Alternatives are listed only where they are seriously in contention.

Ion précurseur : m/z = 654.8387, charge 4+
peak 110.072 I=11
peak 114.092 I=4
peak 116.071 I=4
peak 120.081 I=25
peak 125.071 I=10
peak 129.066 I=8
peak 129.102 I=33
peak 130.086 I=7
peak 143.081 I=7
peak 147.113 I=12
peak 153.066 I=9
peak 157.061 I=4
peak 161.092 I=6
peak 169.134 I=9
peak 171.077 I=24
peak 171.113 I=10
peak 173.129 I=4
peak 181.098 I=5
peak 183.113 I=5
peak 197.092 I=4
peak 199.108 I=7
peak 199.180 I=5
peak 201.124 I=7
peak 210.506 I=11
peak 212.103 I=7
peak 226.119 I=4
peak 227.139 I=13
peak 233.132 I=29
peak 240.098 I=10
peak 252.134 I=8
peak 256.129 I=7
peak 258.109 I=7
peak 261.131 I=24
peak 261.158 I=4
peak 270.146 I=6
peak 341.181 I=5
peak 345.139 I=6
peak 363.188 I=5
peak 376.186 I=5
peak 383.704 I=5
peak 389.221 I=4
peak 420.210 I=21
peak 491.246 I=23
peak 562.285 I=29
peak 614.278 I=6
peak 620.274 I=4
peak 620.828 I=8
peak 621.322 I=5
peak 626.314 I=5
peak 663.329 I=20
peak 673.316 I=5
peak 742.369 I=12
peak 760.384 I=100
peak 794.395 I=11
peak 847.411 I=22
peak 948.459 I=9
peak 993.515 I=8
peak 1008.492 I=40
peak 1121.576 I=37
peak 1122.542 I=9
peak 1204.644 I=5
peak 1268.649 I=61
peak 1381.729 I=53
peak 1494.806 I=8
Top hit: M[+15.9949]LKPGNHVDLFLISSTSPTAAGTDK (almost certain, 99%)
Modifications: oxidation on M1
Calculated mass: 2615.3265 Da
Matched intensity: 80%
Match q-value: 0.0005
Source protein: Flp pilus assembly protein CpaB (cpaB3, Q0KCZ7)
Species: Cupriavidus necator
Precursor neutral mass: 2615.326 Da
Order taken from the database: M1-L2, P4-H7, V8-D9, T23-D24
Matched peaks: 110.072 is immonium H, 120.081 is immonium F, 129.066 is int. AG, 129.102 is y1-H2O, 130.086 is y1-NH3, 143.081 is int. AA, 147.113 is y1, 171.113 is int. PT-CO, 173.129 is int. IS-CO, 181.098 is int. PT-H2O, 183.113 is int. IS-H2O, 199.108 is int. PT, 201.124 is int. IS, 233.132 is a2, 252.134 is int. PTA-H2O, 261.131 is b2, 261.158 is int. LF, 270.146 is int. PTA, 341.181 is int. PTAA, 345.139 is int. AGTD, 363.188 is y3, 376.186 is int. DLF, 389.221 is b3, 420.210 is y4, 491.246 is y5, 562.285 is y6, 620.274 is int. PGNHVD, 626.314 is b11-NH3++, 663.329 is y7, 742.369 is y8-H2O, 760.384 is y8, 794.395 is b7, 847.411 is y9, 948.459 is y10, 1008.492 is b9, 1121.576 is b10, 1122.542 is y12, 1204.644 is b11-CH4SO, 1268.649 is b11, 1381.729 is b12, 1494.806 is b13

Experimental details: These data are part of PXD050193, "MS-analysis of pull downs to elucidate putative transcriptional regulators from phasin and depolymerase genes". Source organism: Cupriavidus necator H16. Recorded for this sample: strain: Re2058/pCB113 (derived from H16); material: promoter pull-down eluate from crude protein extract; medium: mineral salts medium with canola oil and urea; treatment: promoter DNA pull-down. The digestion used trypsin. These spectra were measured on Q Exactive HF. Multiply charged fragments may be listed at their singly charged m/z, since the data were charge-deconvoluted.